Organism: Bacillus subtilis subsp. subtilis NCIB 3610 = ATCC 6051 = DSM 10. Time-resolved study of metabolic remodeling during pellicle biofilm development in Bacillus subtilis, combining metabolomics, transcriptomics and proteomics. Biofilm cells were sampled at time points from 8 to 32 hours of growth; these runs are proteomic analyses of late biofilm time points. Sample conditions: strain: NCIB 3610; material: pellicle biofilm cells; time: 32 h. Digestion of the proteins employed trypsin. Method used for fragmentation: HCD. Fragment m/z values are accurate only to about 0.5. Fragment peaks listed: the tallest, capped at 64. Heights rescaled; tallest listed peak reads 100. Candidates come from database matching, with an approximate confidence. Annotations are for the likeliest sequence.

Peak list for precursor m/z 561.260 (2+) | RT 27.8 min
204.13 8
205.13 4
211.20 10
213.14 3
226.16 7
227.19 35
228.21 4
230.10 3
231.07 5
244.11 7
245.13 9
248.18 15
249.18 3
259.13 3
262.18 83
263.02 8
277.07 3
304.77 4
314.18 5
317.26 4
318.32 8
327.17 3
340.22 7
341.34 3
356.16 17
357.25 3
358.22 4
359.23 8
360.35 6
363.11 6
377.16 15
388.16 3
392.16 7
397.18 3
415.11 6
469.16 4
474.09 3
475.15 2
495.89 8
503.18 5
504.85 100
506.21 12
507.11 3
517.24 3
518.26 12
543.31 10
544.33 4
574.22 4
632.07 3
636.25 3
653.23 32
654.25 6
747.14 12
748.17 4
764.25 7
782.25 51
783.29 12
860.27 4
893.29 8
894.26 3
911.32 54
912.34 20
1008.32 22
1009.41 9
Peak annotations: 211.20: b2; 244.11: y2-18; 245.13: y2-17; 262.18: y2; 318.32: y5-18^2+; 327.17: y5^2+; 340.22: b3; 359.23: y3-18; 377.16: y3; 469.16: b4; 495.89: y8-18^2+; 504.85: y8^2+; 506.21: y4; 507.11: y4 13C; 636.25: y5-17; 653.23: y5; 654.25: y5 13C; 764.25: y6-18; 782.25: y6; 783.29: y6 13C; 860.27: b7; 893.29: y7-18; 911.32: y7; 912.34: y7 13C; 1008.32: y8; 1009.41: y8 13C
Shortlist:
#1 LPEEFEDSR [99%]
Monoisotopic mass: 1120.5037 Da; Share of listed intensity explained: 69%; Cleavages seen: 7 of 8; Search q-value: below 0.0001; Residues whose order the peaks leave open: S8-R9